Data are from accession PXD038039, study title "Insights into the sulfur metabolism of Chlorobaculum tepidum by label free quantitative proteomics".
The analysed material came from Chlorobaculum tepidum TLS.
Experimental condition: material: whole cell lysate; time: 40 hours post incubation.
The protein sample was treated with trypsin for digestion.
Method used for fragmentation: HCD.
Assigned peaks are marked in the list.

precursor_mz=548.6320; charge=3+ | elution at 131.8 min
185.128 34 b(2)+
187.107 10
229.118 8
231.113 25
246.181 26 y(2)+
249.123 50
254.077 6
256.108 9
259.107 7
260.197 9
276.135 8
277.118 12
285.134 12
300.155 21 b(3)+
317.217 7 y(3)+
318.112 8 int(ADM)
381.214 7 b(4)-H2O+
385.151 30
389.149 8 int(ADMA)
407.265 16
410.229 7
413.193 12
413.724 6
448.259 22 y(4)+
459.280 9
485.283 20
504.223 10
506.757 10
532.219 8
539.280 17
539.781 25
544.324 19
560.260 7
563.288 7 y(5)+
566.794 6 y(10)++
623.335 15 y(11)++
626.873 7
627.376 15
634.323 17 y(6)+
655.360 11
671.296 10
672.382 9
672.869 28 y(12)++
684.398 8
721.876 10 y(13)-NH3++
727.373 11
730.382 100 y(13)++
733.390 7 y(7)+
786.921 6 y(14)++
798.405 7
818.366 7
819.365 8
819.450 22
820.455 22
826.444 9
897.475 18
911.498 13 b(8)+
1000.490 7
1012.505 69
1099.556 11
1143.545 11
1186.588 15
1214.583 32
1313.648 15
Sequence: ALDVLRNEVADMAVK 99%
Modifications: none; Monoisotopic mass: 1642.8712 Da; Mass error: +1.8 ppm; Intensity explained: 34%; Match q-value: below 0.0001; Protein's organism: Chlorobaculum tepidum